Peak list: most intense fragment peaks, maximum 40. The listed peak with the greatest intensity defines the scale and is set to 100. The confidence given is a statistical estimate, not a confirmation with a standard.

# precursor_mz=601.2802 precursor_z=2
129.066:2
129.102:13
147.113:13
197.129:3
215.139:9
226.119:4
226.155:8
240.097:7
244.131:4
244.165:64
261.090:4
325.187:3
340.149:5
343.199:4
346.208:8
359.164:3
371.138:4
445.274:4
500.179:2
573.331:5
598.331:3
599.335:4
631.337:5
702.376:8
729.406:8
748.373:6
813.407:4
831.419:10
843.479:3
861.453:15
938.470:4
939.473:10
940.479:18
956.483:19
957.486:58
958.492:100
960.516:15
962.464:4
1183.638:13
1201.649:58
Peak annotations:
mz,ion
129.102,y1-H2O
147.113,y1
831.419,y7
346.208,y3
702.376,y6
240.097,b2
573.331,y5
962.464,y8
371.138,b3
445.274,y4
813.407,y7-H2O
500.179,b4
Call: [Gln->pyro-Glu]-QQMEEQVAQK
Estimated confidence: 90%
Modified residues: cyclisation to pyroglutamate on the N-terminus | Molecular formula: C49H80N14O19S | Monoisotopic mass: 1200.5445 Da | Intensity explained: 15% | Observed mass: 1200.546 Da

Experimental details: Origin (species): Mus musculus. The study asks which proteins interact with the deneddylase SENP8 in the mouse spermatogonial cell line GC-1. Flag-tagged SENP8 was overexpressed and pulled down with anti-Flag beads, and the pull-down was compared with a negative control pull-down by label-free LC-MS/MS. Experimental condition: strain: GC-1 spermatogonial cell line; material: cell lysate; genotype: Flag-SENP8 overexpression; extract: anti-Flag immunoprecipitation, in-gel digest. The proteins underwent trypsin digestion. The mass spectrometer used for acquisition was Orbitrap Fusion Lumos. Multiply charged fragments may be listed at their singly charged m/z, since the data were charge-deconvoluted.